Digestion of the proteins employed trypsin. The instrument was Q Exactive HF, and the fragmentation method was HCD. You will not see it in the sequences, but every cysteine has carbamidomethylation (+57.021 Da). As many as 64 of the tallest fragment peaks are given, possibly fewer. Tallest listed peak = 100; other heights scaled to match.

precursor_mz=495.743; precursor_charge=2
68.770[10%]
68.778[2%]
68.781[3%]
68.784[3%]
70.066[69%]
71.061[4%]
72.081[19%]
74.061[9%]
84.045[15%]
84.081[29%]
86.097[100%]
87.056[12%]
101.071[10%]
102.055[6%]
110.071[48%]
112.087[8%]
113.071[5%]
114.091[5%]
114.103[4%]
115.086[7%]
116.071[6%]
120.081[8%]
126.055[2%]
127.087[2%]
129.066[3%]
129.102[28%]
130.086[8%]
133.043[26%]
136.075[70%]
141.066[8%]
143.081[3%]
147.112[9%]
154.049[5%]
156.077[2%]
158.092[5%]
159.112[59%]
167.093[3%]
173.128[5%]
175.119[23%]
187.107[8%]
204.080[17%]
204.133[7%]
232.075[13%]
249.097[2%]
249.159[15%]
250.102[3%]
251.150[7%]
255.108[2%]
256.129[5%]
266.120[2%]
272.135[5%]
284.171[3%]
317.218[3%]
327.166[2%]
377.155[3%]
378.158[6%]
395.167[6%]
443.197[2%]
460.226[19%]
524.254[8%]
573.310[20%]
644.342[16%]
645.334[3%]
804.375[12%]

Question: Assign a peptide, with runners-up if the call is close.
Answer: SVCALGNNR (very strong, 99%)

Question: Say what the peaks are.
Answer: 72.08 (imm V) | 86.10 (imm L/I) | 87.06 (imm N) | 112.09 (imm R-NH3) | 133.04 (imm C(cam)) | 158.09 (y1-NH3) | 159.11 (a2) | 175.12 (y1) | 187.11 (b2) | 272.14 (y2-NH3) | 443.20 (y4-NH3) | 460.23 (y4) | 573.31 (y5) | 644.34 (y6) | 804.38 (y7)

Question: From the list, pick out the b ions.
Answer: b2.

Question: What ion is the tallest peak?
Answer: The signal at m/z 86.097 corresponds to imm L/I, namely the immonium ion of leucine or isoleucine.

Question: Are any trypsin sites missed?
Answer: It has none.